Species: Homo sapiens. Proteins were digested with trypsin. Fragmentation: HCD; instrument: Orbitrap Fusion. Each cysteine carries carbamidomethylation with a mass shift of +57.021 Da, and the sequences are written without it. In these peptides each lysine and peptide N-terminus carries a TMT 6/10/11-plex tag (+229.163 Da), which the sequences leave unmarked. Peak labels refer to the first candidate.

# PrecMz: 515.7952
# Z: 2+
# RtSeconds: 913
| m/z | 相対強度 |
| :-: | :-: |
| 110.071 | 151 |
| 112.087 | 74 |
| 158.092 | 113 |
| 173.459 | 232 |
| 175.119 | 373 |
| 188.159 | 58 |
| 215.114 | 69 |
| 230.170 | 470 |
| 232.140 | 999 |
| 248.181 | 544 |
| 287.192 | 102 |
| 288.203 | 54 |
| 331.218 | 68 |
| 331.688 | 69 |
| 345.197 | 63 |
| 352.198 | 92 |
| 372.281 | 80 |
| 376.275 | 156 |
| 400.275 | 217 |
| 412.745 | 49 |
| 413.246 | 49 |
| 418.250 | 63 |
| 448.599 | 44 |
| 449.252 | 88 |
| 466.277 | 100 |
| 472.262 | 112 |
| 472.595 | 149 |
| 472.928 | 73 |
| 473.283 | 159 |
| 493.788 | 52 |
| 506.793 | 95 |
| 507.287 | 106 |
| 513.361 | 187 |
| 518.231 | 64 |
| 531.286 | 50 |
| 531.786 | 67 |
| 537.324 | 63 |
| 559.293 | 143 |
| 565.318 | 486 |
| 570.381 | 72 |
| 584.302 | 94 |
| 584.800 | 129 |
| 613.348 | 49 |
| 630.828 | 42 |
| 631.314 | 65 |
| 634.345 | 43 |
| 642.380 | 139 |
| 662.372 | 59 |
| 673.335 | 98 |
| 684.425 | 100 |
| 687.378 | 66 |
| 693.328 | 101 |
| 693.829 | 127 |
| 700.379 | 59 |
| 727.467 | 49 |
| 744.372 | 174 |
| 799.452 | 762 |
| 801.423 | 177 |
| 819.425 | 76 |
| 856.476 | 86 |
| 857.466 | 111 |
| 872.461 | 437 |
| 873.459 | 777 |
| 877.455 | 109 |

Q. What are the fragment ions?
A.
y1 +R 175.119
y2 +G 232.140
y5 +GND 518.231
y6 +I 631.314
b1 +G 287.192
b2 +I 400.275
b3 +I 513.361
b4 +G 570.381
b5 +N 684.425
b6 +D 799.452
b7 +G 856.476
y1-NH3 158.092
y2-NH3 215.114
a2 372.281
precursor-H2O++ 506.793
precursor-NH3++ 507.287
imm. R-NH3 112.087
intact tag 230.170

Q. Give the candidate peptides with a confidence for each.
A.
  GIIGNDGR [secure]
Looks chimeric with: DVDNALR, charge 2, m/z 516.29; its peaks: y2 288.203, y4 473.283, b3 559.293, b4 673.335, y6 687.378, b5 744.372